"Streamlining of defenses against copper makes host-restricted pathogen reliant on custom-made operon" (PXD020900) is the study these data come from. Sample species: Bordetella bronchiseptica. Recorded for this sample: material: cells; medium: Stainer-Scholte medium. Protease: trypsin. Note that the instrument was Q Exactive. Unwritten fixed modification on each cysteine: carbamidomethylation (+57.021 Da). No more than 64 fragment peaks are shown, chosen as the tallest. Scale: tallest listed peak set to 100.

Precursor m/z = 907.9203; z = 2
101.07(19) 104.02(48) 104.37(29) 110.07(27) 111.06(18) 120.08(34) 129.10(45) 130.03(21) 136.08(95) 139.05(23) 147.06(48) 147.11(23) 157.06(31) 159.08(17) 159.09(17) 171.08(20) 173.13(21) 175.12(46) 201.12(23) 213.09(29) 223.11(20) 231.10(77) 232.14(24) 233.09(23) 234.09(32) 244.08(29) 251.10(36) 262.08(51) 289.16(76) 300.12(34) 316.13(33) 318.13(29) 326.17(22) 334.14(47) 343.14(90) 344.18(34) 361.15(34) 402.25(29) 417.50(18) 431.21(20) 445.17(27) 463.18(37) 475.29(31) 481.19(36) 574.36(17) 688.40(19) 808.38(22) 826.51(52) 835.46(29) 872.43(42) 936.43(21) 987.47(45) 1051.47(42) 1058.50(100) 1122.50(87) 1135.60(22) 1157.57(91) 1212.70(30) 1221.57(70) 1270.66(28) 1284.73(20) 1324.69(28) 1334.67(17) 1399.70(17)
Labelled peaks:
175.12	y1
232.14	y2
289.16	y3
402.25	y4
808.38	y7
1051.47	y9
1122.50	y10
1221.57	y11
251.10	b2
481.19	b4
987.47	y9-CH4SO
1058.50	y10-CH4SO
1157.57	y11-CH4SO
1270.66	y12-CH4SO
1399.70	y13-CH4SO
233.09	b2-H2O
334.14	b3-H2O
463.18	b4-H2O
223.11	a2
300.12	int(STE-H2O)
318.13	int(STE)
326.17	int(TEI-H2O)
344.18	int(TEI)
431.21	int(STEI)
101.07	immonium Q
136.08	immonium Y
Plausible peptides: {"YSTEIVADQM(+15.99)QMLGGR": "about even", "YSTEIVADQMQM(+15.99)LGGR": "about even"}
From protein: Single-stranded DNA-binding protein (ssb, P66847)
Position in protein: 97-112
Precursor neutral mass: 1813.826 Da